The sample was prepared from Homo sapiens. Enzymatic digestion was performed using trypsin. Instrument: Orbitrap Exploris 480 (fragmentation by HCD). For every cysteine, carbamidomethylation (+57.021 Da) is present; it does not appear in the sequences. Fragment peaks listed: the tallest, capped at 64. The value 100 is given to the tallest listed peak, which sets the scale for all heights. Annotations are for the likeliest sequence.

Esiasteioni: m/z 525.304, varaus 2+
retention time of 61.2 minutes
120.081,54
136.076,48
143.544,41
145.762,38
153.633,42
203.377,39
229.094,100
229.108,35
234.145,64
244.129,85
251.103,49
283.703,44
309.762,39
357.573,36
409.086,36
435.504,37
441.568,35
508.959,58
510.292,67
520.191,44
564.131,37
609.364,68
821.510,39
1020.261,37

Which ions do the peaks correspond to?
{"b2": 229.094, "y5": 609.364, "y4": 510.292, "y2": 234.145, "immonium Y": 136.076, "y7": 821.510}

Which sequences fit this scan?
NNVLVLYSK
Confidence: near certain, 99%
Close rivals: none found

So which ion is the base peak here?
Peak at m/z 229.094, assigned b2: the first 2 residues (NN), charge 1+.

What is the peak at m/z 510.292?
At m/z 510.292: y4, corresponding to the last 4 residues (LYSK), charge 1+.